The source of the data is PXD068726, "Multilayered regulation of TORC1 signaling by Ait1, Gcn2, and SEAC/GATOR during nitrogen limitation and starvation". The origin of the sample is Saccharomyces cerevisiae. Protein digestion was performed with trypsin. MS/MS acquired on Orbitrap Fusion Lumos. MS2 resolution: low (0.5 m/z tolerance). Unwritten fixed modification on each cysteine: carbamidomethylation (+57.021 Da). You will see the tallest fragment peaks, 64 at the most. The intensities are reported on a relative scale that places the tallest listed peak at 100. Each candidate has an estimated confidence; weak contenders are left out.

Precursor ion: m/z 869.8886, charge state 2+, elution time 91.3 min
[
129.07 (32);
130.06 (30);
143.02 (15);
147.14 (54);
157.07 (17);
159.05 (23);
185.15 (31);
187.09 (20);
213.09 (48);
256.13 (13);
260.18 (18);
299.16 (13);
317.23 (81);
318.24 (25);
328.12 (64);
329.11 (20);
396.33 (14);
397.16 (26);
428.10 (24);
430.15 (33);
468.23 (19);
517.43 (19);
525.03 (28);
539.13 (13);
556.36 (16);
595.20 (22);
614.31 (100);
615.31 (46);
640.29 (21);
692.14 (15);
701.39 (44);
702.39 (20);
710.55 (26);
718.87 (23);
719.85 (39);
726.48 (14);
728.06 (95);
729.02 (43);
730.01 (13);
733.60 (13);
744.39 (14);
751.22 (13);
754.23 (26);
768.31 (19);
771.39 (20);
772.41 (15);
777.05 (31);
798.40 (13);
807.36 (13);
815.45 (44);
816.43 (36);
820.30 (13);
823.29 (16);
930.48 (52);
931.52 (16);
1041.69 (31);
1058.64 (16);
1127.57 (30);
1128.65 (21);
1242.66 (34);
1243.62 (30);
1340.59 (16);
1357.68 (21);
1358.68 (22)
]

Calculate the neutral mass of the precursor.
With 1.00728 as the proton mass, (m/z − 1.00728) × 2 = 1737.763 Da.

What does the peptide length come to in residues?
A total of 16 residues.

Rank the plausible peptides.
  VSPDDS(ph)QDNSPSLGIK	85%
  VS(ph)PDDSQDNSPSLGIK	15%

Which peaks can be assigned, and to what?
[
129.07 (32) y1-H2O+;
130.06 (30) ?;
143.02 (15) ?;
147.14 (54) y1+;
157.07 (17) ?;
159.05 (23) a2+;
185.15 (31) ?;
187.09 (20) b2+;
213.09 (48) ?;
256.13 (13) a3+;
260.18 (18) y2+;
299.16 (13) y3-H2O+;
317.23 (81) y3+;
318.24 (25) ?;
328.12 (64) ?;
329.11 (20) ?;
396.33 (14) ?;
397.16 (26) ?;
428.10 (24) ?;
430.15 (33) y4+;
468.23 (19) ?;
517.43 (19) y5+;
525.03 (28) ?;
539.13 (13) ?;
556.36 (16) ?;
595.20 (22) ?;
614.31 (100) y6+;
615.31 (46) y6+ iso1;
640.29 (21) ?;
692.14 (15) ?;
701.39 (44) y7+;
702.39 (20) y7+ iso1;
710.55 (26) ?;
718.87 (23) ?;
719.85 (39) ?;
726.48 (14) ?;
728.06 (95) y14-H3PO4++ or y13++;
729.02 (43) ?;
730.01 (13) ?;
733.60 (13) ?;
744.39 (14) ?;
751.22 (13) ?;
754.23 (26) ?;
768.31 (19) ?;
771.39 (20) y15-H3PO4++;
772.41 (15) ?;
777.05 (31) y14++;
798.40 (13) y8-NH3+;
807.36 (13) ?;
815.45 (44) y8+;
816.43 (36) ?;
820.30 (13) y15++;
823.29 (16) ?;
930.48 (52) y9+;
931.52 (16) y9+ iso1;
1041.69 (31) ?;
1058.64 (16) y10+;
1127.57 (30) y11-H3PO4+;
1128.65 (21) y11-H3PO4+ iso1;
1242.66 (34) y12-H3PO4+;
1243.62 (30) y12-H3PO4+ iso1;
1340.59 (16) y12+;
1357.68 (21) y13-H3PO4+;
1358.68 (22) y13-H3PO4+ iso1
]